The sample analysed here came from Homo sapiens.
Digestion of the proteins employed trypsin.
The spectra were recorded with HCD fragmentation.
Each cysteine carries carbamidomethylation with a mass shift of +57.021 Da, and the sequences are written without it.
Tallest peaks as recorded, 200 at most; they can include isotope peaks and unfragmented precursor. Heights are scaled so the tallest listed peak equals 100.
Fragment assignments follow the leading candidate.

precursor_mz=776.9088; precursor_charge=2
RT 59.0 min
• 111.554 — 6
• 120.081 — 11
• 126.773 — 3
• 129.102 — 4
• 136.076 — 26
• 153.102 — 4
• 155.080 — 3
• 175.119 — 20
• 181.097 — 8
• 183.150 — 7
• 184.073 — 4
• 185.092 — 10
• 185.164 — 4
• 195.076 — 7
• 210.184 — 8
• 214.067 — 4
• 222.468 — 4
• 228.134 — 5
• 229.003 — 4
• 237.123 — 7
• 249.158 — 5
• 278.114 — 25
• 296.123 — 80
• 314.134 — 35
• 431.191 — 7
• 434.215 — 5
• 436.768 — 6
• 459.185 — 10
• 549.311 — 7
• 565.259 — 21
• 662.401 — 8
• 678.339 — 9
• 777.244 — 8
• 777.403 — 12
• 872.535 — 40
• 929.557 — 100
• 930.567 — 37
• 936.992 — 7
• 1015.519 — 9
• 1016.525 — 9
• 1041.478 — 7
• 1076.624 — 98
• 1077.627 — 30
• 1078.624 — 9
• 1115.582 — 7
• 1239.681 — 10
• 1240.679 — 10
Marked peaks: 175.119 [y(1)], 549.311 [y(4)], 662.401 [y(5)], 872.535 [y(7)], 436.768 [y(7)^2], 929.557 [y(8)], 1076.624 [y(9)], 1239.681 [y(10)], 314.134 [b(3)], 195.076 [b(2)-H2O], 296.123 [b(3)-H2O], 459.185 [b(4)-H2O], 185.092 [a(2)], 155.080 [int(GP)], 228.134 [int(LN)], 120.081 [F immonium], 136.076 [Y immonium], 930.567 [y(8) M+1], 1077.627 [y(9) M+1], 1078.624 [y(9) M+2], 1240.679 [y(10) M+1]
Match: DPTYFGPILNFLR
Est. probability: 99%
Elemental formula: C75H109N17O19 | Monoisotopic mass: 1551.8086 Da | Intensity explained: 74% | From protein: BTB/POZ domain-containing protein KCTD17 (KCTD17, Q8N5Z5) | Location: 74-86 | Protein's organism: Homo sapiens | Order not shown by the fragments: D1-T3, P7-I8, N10-L12